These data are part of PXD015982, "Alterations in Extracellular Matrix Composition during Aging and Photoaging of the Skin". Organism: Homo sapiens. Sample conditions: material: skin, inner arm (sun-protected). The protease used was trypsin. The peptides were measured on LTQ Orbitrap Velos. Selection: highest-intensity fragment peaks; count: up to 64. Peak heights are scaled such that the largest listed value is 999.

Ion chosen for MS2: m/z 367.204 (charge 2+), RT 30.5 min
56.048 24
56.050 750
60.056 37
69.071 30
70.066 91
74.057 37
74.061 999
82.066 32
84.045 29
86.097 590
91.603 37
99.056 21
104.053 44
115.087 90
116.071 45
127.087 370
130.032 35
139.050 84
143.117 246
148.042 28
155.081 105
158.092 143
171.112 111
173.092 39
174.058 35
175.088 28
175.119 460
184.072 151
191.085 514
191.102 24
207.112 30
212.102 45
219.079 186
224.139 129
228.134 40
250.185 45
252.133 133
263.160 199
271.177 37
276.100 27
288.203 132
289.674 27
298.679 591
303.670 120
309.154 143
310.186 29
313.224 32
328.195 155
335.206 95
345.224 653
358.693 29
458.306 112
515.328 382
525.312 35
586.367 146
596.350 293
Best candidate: M(ox)AAGVIR - long shot / SMGAIVR - long shot / M(ox)AGALVR - long shot
Another sequence also explains some of the peaks.
Fragment assignments for the leading candidate:
86.097	immonium L/I
104.053	immonium M
155.081	b2-CH4SO+
158.092	y1-NH3+
175.119	y1+
191.085	a2+
219.079	b2+
228.134	int(AGV)
271.177	y2-NH3+
288.203	y2+
335.206	prec-CH4SO++
358.693	prec-NH3++
515.328	y5+
586.367	y6+